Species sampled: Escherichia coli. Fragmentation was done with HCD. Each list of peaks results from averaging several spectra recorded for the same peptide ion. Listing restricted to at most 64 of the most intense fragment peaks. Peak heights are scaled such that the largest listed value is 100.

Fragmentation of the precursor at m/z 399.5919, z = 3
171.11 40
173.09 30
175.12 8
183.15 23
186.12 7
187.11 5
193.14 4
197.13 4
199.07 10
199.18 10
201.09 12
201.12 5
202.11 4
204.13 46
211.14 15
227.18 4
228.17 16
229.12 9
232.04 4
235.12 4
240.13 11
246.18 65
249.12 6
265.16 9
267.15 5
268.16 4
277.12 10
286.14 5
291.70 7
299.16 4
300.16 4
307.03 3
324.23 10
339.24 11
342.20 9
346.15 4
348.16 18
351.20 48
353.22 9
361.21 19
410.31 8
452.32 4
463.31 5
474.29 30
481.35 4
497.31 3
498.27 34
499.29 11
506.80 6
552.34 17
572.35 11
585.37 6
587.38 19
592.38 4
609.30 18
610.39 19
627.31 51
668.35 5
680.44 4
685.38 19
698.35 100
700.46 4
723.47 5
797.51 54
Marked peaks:
246.18 y2
361.21 y3
474.29 y4
587.38 y5
700.46 y6
797.51 y7
463.31 y8 2+
173.09 b2
497.31 b5
610.39 b6
723.47 b7
228.17 y2-H2O
592.38 b6-H2O
324.23 internal PII
339.24 internal KPI
342.20 internal IID
452.32 internal KPII
552.34 internal PIIID
Potential peptides: {"TAVKPIIIDVK": 0.99}
PTMs: none; Chemical formula: C56H101N13O15; Monoisotopic mass: 1195.7540 Da; Share of listed intensity explained: 34%